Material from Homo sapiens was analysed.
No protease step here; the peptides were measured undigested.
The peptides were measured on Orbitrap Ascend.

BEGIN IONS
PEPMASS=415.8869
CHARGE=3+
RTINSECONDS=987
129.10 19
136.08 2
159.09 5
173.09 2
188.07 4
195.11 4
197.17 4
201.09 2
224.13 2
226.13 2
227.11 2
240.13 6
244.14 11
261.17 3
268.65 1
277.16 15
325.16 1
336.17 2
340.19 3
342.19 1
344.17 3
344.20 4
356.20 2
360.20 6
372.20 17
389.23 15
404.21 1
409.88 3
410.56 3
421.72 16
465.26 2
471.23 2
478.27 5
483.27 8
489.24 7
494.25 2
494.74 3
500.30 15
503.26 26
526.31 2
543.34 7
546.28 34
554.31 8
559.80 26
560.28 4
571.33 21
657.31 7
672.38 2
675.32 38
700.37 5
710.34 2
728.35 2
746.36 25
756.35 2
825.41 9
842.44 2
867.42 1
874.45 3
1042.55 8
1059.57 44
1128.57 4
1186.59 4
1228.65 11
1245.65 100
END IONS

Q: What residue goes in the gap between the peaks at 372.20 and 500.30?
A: A difference of 128.10 is observed; it matches lysine (K), residue mass 128.09.

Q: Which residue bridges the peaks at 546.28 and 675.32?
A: The gap is 129.04, which matches glutamate (E), residue mass 129.04.

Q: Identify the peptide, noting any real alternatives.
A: RSQKAEGQRW
Match confidence: 0.99

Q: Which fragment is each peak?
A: imm W 159.09; b_2-H2O 226.13; b_2-NH3 227.11; b_2 244.14; b_5-H2O 2+ 277.16; internal GQR 342.19; y_2-NH3 344.17; a_3 344.20; b_3 372.20; parent-H2O 3+ 409.88; internal EGQR 471.23; b_4-NH3 483.27; b_4 500.30; a_5 543.34; y_4 546.28; b_5-NH3 554.31; b_5 571.33; y_5-H2O 657.31; a_6 672.38; y_5 675.32; b_6 700.37; y_6-H2O 728.35; y_6 746.36; y_7 874.45; parent 1245.65